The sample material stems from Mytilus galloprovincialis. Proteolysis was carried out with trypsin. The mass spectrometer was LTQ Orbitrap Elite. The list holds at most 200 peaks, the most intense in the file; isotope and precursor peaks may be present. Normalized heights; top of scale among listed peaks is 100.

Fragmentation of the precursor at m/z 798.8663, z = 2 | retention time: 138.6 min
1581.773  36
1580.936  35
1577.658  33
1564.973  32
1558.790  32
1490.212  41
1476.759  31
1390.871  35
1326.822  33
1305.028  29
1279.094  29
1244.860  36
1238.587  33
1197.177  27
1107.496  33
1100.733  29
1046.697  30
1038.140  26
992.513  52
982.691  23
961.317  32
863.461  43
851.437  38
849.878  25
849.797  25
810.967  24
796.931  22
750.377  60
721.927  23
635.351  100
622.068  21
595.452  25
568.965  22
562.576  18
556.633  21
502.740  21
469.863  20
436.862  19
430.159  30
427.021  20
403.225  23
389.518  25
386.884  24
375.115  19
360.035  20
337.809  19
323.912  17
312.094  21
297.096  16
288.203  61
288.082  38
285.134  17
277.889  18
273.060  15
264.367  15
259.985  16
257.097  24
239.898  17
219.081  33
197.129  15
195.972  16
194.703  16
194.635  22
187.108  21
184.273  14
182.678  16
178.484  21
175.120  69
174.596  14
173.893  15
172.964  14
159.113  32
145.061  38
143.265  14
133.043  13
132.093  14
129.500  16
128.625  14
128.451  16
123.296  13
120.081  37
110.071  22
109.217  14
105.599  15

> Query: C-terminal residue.
R, arginine.

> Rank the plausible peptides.
VSGDDMEIDAFELR
Est. probability: 99%

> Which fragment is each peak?
120.08 -> imm. F, 159.11 -> a2, 175.12 -> y1, 187.11 -> b2, 288.08 -> int(GDD), 288.20 -> y2, 375.12 -> int(SGDD), 635.35 -> y5, 750.38 -> y6, 863.46 -> y7, 992.51 -> y8

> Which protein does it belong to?
non-specific serine/threonine protein kinase (MGAL_10B068449, A0A8B6CMY8), residues 700 to 713.